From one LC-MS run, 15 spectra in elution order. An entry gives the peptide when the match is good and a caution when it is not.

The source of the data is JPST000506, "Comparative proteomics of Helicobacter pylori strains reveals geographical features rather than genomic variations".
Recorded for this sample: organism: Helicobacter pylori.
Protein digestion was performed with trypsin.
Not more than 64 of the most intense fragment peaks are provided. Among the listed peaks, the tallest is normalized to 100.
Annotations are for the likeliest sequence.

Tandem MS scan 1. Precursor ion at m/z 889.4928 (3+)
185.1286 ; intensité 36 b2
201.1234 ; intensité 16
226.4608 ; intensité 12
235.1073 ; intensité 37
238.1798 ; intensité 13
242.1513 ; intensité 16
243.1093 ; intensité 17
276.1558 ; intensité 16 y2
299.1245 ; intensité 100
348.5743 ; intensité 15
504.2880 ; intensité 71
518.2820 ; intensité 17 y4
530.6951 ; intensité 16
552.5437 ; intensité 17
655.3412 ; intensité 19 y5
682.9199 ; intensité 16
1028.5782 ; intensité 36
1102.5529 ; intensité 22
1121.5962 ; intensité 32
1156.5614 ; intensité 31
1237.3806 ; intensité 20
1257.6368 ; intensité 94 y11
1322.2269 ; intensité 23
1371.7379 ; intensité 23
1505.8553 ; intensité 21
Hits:
* IALQNAVSVSSLLLTTEATVHEIKE (prob. 0.90)
Calculated monoisotopic mass: 2665.4538 Da
Error: +1.0 ppm
Backbone bonds with an ion: 5 of 24
Protein: Chaperonin GroEL (groEL, P42383)
Neutral mass: 2665.457 Da
Residues the ladder does not order: I1-A2, L3-L14, T15-V20, E22-I23, K24-E25

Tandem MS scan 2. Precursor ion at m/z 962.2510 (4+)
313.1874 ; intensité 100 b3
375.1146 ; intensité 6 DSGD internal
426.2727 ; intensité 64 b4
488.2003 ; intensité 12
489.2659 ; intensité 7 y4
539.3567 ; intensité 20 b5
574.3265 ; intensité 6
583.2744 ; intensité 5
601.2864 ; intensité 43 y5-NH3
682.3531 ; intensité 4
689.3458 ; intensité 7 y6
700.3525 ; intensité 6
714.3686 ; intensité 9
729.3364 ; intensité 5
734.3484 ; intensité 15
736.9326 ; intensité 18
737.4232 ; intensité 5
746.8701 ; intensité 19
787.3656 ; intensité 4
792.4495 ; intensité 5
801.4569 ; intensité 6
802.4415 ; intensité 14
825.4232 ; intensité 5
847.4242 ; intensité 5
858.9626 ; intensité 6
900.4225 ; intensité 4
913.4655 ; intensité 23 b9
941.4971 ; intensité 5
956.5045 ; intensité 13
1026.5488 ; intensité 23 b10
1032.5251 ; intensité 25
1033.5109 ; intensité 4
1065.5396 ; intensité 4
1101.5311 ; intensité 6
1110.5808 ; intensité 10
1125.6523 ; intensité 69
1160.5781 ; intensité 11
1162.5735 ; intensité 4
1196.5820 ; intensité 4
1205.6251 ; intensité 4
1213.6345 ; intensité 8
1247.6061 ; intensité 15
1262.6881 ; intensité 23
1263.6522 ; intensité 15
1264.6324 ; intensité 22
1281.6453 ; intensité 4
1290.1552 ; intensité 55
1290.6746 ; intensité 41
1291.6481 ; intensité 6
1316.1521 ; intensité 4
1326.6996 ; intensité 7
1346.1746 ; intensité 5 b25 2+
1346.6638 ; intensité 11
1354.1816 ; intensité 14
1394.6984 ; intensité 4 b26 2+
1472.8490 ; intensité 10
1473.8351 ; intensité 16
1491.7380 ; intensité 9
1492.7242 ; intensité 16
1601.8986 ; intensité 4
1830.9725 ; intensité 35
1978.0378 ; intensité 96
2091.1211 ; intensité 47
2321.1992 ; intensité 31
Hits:
* NVVLIDSGDLLQGNSAELFNDEPIHPLVRAENDLK picked at isotope +1 (prob. 0.35)
* NVVLIDSGDLLQGN[Deamidated]SAELFNDEPIHPLVRAENDLK (prob. 0.30)
* NVVLIDSGDLLQGNSAELFN[Deamidated]DEPIHPLVRAENDLK (prob. 0.25)
Neutral mass: 3844.975 Da (M+1 peak)

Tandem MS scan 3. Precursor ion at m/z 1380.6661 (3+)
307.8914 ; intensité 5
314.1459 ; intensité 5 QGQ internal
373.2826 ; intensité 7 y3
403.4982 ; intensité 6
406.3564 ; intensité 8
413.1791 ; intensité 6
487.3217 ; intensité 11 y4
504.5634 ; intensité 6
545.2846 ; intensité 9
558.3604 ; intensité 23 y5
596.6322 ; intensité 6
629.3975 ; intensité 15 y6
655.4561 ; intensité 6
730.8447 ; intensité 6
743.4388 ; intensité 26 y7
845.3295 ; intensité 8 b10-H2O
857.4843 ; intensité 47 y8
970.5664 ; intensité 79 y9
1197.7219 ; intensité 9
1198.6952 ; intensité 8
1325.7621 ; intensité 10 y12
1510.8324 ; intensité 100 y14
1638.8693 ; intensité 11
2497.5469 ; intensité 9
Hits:
* N[Deamidated]GASGTSDATGQNGQTYSQSAIQYLQGQQNILNNAANLLK (prob. 0.55)
* NGASGTSDATGQN[Deamidated]GQTYSQSAIQYLQGQQNILNNAANLLK (prob. 0.30)
Protein: Adhesin (alpA, A0PAQ8)
Neutral mass: 4138.976 Da

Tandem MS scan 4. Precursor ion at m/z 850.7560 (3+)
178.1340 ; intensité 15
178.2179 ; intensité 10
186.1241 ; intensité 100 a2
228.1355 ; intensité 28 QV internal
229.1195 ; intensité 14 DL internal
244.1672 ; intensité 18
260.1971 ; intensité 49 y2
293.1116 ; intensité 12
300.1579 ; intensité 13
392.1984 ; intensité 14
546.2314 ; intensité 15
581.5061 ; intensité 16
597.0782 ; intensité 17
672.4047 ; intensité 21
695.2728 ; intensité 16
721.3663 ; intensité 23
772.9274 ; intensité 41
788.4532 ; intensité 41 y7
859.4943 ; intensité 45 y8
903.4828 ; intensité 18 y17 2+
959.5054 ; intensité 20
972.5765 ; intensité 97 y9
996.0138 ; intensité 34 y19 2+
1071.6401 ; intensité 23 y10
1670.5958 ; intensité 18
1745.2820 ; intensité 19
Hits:
* NVWC[Carbamidomethyl]ANFN[Deamidated]GGMQVVLAGIKDDLK (prob. 0.55)
* NVWC[Carbamidomethyl]ANFNGGMQ[Deamidated]VVLAGIKDDLK (prob. 0.30)
Neutral mass: 2549.246 Da

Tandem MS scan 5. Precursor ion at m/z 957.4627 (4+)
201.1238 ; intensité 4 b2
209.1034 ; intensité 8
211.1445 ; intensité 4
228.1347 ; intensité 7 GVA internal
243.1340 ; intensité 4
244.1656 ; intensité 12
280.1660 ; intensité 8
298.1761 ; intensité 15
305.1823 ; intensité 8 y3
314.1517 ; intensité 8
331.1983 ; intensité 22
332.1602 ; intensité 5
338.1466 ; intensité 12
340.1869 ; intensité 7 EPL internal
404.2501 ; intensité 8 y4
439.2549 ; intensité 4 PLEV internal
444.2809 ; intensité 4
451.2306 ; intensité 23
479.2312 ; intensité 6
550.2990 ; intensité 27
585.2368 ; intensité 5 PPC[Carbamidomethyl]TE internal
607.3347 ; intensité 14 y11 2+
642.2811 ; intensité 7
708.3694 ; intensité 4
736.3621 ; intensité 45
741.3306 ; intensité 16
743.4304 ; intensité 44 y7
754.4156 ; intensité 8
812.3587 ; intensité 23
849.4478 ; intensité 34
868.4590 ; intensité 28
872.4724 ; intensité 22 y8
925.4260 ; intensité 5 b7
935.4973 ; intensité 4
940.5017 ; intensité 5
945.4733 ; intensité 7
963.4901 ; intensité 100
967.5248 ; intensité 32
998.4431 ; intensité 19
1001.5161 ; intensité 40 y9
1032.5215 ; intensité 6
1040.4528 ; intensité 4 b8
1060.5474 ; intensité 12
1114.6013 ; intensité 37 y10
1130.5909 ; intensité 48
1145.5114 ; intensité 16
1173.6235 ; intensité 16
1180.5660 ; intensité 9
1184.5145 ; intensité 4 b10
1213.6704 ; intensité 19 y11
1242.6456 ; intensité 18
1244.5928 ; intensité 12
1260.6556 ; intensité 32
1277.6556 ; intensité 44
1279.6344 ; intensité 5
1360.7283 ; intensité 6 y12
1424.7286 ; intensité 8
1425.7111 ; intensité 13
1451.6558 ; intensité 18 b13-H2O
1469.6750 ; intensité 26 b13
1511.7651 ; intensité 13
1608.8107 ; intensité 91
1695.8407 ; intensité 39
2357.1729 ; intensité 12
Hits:
* SINYYHFN[Deamidated]GSLTAPPC[Carbamidomethyl]TEGVAWFVIEEPLEVSAK (prob. 0.80)
* SIN[Deamidated]YYHFNGSLTAPPC[Carbamidomethyl]TEGVAWFVIEEPLEVSAK (prob. 0.05)
Neutral mass: 3825.822 Da

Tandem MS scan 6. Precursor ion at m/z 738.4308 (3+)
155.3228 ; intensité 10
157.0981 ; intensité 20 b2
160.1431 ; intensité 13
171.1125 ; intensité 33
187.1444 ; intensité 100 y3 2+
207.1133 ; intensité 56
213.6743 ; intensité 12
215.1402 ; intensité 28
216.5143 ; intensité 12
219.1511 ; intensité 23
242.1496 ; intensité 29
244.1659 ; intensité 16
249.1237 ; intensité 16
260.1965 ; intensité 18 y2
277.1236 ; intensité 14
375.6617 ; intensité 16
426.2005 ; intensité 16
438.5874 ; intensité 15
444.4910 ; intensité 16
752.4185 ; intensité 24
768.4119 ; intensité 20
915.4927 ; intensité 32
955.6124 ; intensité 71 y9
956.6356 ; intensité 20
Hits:
* GVSFVFEIQHLPLSATLILK picked at isotope +1 (prob. 0.60)
Neutral mass: 2212.271 Da (M+1 peak)

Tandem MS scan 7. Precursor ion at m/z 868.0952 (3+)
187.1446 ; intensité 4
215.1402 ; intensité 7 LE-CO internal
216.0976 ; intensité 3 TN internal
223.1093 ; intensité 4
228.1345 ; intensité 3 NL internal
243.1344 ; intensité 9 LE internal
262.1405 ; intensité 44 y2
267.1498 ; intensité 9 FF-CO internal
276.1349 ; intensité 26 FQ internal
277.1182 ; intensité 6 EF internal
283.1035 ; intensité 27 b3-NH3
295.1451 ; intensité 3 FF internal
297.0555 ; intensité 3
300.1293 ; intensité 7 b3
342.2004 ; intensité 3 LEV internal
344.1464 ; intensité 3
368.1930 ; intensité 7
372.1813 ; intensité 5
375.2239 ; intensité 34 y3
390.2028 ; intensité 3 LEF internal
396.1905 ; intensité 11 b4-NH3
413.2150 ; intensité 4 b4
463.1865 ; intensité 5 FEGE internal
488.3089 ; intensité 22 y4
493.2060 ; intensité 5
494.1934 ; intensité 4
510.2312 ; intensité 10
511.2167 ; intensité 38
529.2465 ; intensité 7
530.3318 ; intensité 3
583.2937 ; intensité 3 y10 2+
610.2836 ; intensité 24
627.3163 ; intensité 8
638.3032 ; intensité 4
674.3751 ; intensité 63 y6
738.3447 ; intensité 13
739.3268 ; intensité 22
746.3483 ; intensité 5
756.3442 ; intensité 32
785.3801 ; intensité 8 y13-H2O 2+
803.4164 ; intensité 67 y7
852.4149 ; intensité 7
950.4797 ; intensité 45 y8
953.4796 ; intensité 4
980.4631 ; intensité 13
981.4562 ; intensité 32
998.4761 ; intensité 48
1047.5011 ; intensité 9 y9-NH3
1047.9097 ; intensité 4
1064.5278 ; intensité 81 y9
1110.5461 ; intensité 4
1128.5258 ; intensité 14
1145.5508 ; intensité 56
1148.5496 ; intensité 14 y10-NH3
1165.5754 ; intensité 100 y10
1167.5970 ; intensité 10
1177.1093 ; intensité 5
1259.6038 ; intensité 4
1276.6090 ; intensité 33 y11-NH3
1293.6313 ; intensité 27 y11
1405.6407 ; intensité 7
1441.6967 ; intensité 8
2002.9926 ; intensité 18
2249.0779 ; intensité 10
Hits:
* QGNLEVELEFFQTNFEGEIIDK picked at isotope +3 (prob. 0.99)
Calculated monoisotopic mass: 2598.2490 Da
Backbone bonds with an ion: 11 of 21
Protein: 3-dehydroquinate dehydratase (aroQ, A0AB36KC54)
Neutral mass: 2601.264 Da (M+3 peak)
Residues the ladder does not order: Q1-N3, E5-F11, G17-E18, D21-K22

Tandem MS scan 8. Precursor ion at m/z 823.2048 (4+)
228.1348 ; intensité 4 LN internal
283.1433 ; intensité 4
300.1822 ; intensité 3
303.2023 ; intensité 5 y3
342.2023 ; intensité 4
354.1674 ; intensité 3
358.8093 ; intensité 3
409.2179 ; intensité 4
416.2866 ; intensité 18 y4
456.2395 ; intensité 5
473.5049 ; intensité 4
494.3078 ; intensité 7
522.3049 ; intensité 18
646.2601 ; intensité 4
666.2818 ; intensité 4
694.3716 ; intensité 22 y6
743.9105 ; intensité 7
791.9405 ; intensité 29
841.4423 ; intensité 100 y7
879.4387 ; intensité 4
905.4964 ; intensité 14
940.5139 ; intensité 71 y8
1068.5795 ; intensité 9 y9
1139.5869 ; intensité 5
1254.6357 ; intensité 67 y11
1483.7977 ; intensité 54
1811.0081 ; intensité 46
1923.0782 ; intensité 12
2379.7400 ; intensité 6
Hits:
* IAPHIPIHLSTQANVLNTLDAQVFYDLGVK picked at isotope +2 (prob. 0.85)
Calculated monoisotopic mass: 3286.7714 Da
Backbone bonds with an ion: 7 of 29
Neutral mass: 3288.790 Da (M+2 peak)
Residues the ladder does not order: I1-L19, D20-A21, Y25-D26, G28-K30

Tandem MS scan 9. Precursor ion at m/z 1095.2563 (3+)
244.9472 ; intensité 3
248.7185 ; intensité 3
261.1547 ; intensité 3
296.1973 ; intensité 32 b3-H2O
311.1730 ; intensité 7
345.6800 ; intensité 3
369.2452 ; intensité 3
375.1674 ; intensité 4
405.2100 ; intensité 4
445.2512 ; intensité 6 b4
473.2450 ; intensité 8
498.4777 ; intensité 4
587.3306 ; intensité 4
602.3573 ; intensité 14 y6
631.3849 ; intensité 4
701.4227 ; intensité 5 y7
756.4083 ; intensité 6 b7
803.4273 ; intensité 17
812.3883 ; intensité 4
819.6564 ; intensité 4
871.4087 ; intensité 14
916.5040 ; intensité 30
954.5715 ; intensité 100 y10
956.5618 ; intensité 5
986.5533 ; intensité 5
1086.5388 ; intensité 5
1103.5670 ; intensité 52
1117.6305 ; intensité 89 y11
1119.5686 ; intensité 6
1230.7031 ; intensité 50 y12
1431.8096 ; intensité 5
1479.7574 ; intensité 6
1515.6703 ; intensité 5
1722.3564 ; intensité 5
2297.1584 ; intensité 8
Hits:
* VTIMPN[Deamidated]VVIGEGVEIGENSLIYPGVVIADGVK picked at isotope +1 (prob. 0.55)
Neutral mass: 3282.747 Da (M+1 peak)

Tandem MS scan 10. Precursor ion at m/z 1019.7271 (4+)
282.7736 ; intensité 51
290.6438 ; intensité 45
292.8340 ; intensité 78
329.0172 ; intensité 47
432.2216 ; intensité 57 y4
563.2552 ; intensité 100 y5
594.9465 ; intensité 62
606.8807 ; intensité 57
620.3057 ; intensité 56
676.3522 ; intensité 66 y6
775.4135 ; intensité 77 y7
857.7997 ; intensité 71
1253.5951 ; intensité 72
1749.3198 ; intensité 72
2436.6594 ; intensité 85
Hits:
* TIHSHMVLDSYYSATVGSFVGADFNEDENIVIMGNNK picked at isotope +1 (prob. 0.45)
* TIHSHM[Oxidation]VLDSYYSATVGAFVGADFNEDENIVIMGNNK picked at isotope +1 (prob. 0.15)
Neutral mass: 4074.879 Da (M+1 peak)

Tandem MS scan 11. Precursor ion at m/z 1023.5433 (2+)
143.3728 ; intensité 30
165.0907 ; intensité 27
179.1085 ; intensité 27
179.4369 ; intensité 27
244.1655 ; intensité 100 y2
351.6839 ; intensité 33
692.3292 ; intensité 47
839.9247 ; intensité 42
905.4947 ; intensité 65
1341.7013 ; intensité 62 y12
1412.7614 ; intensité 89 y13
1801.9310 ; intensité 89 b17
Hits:
* EGYLAVAMSGEIVLRPDPK picked at isotope +1 (prob. 0.60)
Neutral mass: 2045.072 Da (M+1 peak)

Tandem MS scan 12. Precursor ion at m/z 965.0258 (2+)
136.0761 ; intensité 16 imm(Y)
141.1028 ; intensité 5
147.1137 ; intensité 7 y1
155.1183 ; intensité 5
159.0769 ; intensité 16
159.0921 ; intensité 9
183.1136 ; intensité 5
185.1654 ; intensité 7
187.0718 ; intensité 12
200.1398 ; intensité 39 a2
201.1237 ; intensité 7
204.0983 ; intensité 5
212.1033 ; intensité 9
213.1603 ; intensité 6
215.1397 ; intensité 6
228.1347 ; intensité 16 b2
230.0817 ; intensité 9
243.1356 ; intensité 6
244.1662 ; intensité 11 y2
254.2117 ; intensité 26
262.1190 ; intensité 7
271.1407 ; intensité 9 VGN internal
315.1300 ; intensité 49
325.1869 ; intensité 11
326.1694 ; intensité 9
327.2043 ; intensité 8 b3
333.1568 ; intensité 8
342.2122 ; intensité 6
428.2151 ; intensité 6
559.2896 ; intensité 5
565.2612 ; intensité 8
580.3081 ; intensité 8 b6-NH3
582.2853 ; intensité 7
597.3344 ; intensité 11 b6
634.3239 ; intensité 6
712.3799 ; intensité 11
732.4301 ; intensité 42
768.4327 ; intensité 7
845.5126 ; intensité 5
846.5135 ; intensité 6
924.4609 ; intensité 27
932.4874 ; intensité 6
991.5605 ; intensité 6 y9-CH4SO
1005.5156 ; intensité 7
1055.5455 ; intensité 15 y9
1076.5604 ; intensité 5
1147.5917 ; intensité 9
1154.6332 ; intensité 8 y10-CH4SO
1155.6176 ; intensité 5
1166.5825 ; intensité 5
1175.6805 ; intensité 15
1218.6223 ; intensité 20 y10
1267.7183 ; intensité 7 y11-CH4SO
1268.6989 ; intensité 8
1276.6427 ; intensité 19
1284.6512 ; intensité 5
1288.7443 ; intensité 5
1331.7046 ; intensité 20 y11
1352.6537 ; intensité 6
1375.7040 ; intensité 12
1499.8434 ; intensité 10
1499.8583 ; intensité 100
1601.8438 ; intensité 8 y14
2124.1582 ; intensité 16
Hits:
* NIVGNVLYYLM[Oxidation]FGALPK picked at isotope +1 (prob. 0.80)
Neutral mass: 1928.037 Da (M+1 peak)

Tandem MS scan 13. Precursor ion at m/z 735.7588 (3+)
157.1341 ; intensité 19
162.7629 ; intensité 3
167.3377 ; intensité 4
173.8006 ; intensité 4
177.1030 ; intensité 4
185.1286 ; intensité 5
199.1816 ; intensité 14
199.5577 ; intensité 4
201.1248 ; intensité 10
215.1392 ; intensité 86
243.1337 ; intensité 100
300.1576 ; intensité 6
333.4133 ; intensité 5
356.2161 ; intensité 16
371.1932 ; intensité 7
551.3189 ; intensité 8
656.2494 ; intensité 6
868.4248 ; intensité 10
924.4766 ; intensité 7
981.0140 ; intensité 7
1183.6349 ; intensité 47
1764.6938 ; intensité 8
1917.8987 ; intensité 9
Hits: not identified
Neutral mass: 2204.255 Da

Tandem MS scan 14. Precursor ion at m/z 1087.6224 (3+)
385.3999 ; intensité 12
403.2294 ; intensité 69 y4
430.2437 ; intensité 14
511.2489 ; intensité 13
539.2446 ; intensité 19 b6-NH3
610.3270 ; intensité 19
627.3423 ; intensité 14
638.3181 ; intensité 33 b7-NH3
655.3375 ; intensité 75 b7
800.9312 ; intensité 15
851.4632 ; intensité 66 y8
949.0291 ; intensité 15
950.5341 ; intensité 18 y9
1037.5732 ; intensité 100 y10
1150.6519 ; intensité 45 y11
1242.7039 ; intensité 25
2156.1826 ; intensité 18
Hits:
* GDGLNVVPFIDIM[Oxidation]LVLLAIVLSVSTFIAQGK picked at isotope +2 (prob. 0.60)
Neutral mass: 3259.845 Da (M+2 peak)

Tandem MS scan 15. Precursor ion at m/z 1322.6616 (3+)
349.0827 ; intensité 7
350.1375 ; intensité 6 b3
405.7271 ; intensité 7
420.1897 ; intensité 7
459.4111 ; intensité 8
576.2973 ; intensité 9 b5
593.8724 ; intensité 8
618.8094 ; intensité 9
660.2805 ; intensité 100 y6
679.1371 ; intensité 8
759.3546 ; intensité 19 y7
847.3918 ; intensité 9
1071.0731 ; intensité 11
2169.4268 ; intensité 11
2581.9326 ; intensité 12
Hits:
* SDFLIIENVGNLVC[Carbamidomethyl]PSSYNLGAAMNIVLLSVPEGDDK picked at isotope +2 (prob. 0.25)
* SDFLIIENVGNLVC[Carbamidomethyl]PSSYNLGAAMN[Deamidated]IVLLSVPEGDDK picked at isotope +1 (prob. 0.10)
* SDFLIIENVGNLVC[Carbamidomethyl]PSSYN[Deamidated]LGAAMNIVLLSVPEGDDK picked at isotope +1 (prob. 0.10)
* SDFLIIENVGN[Deamidated]LVC[Carbamidomethyl]PSSYNLGAAMNIVLLSVPEGDDK picked at isotope +1 (prob. 0.10)
Neutral mass: 3964.963 Da (M+2 peak)